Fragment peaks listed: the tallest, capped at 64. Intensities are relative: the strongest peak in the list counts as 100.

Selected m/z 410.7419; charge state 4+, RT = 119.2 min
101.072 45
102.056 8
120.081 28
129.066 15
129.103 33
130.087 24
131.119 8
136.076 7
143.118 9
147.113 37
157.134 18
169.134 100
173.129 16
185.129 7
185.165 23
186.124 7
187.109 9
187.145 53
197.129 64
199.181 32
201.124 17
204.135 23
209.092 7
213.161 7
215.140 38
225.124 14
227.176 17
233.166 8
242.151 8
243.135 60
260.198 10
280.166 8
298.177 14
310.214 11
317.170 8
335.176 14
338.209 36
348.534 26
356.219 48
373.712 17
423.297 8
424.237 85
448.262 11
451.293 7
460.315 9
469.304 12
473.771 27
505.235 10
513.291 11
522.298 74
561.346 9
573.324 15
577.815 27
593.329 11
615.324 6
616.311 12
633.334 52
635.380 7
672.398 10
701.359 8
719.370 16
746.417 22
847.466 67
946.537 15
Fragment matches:
- 147.113: y_1 +K
- 633.334: y_5
- 317.170: y_5²⁺
- 746.417: y_6 +I
- 373.712: y_6²⁺
- 847.466: y_7 +T
- 424.237: y_7²⁺
- 946.537: y_8 +V
- 473.771: y_8²⁺
- 522.298: y_9²⁺ +P
- 348.534: y_9³⁺
- 243.135: b_2 +EL
- 356.219: b_3 +L
- 469.304: b_4 +L
- 129.103: y_1-H2O
- 130.087: y_1-NH3
- 615.324: y_5-H2O
- 616.311: y_5-NH3
- 513.291: y_9-H2O²⁺
- 577.815: y_10-NH3²⁺
- 225.124: b_2-H2O
- 338.209: b_3-H2O
- 451.293: b_4-H2O
- 102.056: a_1
- 215.140: a_2
- 169.134: int. PV-CO
- 173.129: int. VT-CO
- 197.129: int. PV
- 199.181: int. LL-CO
- 201.124: int. VT
- 227.176: int. LL
- 242.151: int. LQ
- 280.166: int. PVT-H2O
- 298.177: int. PVT
- 101.072: Imm-Q
Candidate peptides: {"ELLLQPVTISRNEK": "confident, 99%"}
Modifications: none
Error: +4.9 ppm
Backbone bonds with an ion: 9 of 13
Source protein: Actin-related protein 2/3 complex subunit 4 (ARPC4, P59998)
Residues: 45-58
Organism: Homo sapiens
Neutral mass: 1638.938 Da
Order taken from the database: E1-L2, S10-E13

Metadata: The sample comes from Homo sapiens. The sample: material: colorectal tissue, microdissected cells (FFPE); clinical group: cancer. Digestion protease: trypsin. The fragmentation method was HCD.